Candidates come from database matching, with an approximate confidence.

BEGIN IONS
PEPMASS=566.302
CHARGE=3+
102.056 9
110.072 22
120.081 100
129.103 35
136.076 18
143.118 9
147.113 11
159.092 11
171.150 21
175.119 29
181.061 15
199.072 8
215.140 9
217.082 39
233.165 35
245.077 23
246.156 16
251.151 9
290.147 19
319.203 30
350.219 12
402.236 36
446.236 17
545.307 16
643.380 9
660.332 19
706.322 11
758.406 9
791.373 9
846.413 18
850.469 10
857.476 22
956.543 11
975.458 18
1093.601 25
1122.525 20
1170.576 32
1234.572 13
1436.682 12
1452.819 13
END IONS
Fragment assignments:
mz,ion
147.113,y1 +K
402.236,y4 +PSA
643.380,y6 +LQ
758.406,y7 +D
857.476,y8 +V
956.543,y9 +V
1093.601,y10 +H
1452.819,y13 +FVI
245.077,b2 +DE
129.103,y1-H2O
217.082,a2
350.219,internal-VIH
102.056,imm(E)
110.072,imm(H)
120.081,imm(F)
Top candidate: DEFVIHVVDLQPSAK
Confidence in the match: very high
Monoisotopic mass: 1695.8832 Da
Intensity explained: 47%
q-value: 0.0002
From protein: Tubulin-specific chaperone, putative (Tb10.61.2930, Q388K4)
Residues: 75-89
Protein's organism: Trypanosoma brucei
Observed mass: 1695.884 Da

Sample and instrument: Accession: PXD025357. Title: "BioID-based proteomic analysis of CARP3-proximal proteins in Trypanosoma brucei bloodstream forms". The sample derives from Trypanosoma brucei. Experimental condition: material: cells; time: bloodstream form. Peptides were produced with trypsin as the protease. What were the spectra measured on? Q Exactive. Multiply charged fragments may be listed at their singly charged m/z, since the data were charge-deconvoluted.